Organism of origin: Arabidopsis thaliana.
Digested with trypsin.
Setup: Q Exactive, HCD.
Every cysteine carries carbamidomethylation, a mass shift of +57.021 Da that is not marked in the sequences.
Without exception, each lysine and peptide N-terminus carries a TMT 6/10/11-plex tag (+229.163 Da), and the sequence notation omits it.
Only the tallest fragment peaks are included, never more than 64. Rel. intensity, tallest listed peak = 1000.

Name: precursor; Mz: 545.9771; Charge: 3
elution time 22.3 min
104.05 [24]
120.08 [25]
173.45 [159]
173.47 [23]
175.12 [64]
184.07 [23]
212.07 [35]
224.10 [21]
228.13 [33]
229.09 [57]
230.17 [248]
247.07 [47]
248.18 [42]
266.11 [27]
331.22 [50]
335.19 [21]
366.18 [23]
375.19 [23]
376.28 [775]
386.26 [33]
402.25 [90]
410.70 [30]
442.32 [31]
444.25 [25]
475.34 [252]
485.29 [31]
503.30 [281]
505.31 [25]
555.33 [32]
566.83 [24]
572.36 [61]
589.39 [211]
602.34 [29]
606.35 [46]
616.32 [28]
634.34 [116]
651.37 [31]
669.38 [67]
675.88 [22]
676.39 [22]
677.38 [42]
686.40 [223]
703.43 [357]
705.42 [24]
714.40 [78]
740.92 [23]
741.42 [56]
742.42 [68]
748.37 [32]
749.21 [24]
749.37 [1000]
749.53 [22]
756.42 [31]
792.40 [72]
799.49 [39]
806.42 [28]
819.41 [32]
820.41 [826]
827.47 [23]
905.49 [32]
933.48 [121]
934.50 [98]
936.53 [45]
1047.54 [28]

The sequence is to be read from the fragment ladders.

The precursor m/z of 545.9771 at charge 3+ translates to a neutral mass of 1634.909 Da.

y ions: C-terminus first, starting mass water plus a proton (19.018):
y1 376.28: +357.26 = K(+229.16)
y2 475.34: +99.06 = V
y3 589.39: +114.05 = N
y4 703.43: +114.04 = N
Whole peptide (MH+) minus the last y ion: 932.49 = a stretch that the mass alone does not identify

b ions read from the N-terminal end; the starting point is a proton (1.007):
b1 331.22: +330.21 = T with the terminal +229.16
b2 402.25: +71.03 = A
b3 503.30: +101.05 = T
b4 634.34: +131.04 = M
b5 749.37: +115.03 = D
b6 820.41: +71.04 = A
b8 1047.54: +227.13 = a gap (could be A + R, or L/I + N, or Q + V, in either order)
Difference between MH+ less water and the last b ion: 570.37 = a stretch that the mass alone does not identify

The complement of y 703.43 lies 113.08 from b 820.41: L/I

Assigned peptide TATMDAINNVK, theoretical mass 1634.907 Da. The masses do not tell L from I, so that choice is not read from the ladders.

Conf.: 99%
Assigned peaks: imm(M) 104.05; internal IN 228.13; internal NN 229.09; whole tag 230.17; internal MD 247.07; b1 331.22; y1 376.28; b2 402.25; y2 475.34; b3-H2O 485.29; b3 503.30; y3-NH3 572.36; y3 589.39; a4 606.35; b4 634.34; y4-NH3 686.40; y4 703.43; b5 749.37; y5-NH3 799.49; b6 820.41; b8 1047.54